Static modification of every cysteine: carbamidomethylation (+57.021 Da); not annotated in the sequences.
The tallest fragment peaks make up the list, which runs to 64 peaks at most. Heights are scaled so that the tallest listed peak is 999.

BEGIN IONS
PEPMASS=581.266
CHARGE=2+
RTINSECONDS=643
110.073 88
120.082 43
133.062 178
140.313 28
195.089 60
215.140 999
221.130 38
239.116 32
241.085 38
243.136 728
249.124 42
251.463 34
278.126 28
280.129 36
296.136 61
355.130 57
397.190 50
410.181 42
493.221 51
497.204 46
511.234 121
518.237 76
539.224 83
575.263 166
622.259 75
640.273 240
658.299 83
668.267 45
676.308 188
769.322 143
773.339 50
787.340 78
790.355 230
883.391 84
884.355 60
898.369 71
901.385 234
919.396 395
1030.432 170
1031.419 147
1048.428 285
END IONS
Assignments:
133.062  y1
280.129  y2
518.237  y4
575.263  y5
676.308  y6
790.355  y7
919.396  y8
1048.428  y9
243.136  b2
658.299  y6-H2O
901.385  y8-H2O
1030.432  y9-H2O
1031.419  y9-NH3
215.140  a2
195.089  int(GH)
221.130  int(TF-CO)
239.116  int(HT)
249.124  int(TF)
278.126  int(TGH-H2O)
296.136  int(TGH)
410.181  int(NTGH)
110.073  immonium H
120.082  immonium F
Putative IDs:
  IEENTGHTFN (prob. 0.99)
Mods: none | Molecular formula: C49H72N14O19 | Calculated mass: 1160.5098 Da | Measured neutral mass: 1160.517 Da | Stretches of unproven order: H7-T8

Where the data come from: Species: Homo sapiens. Dissociation method: HCD.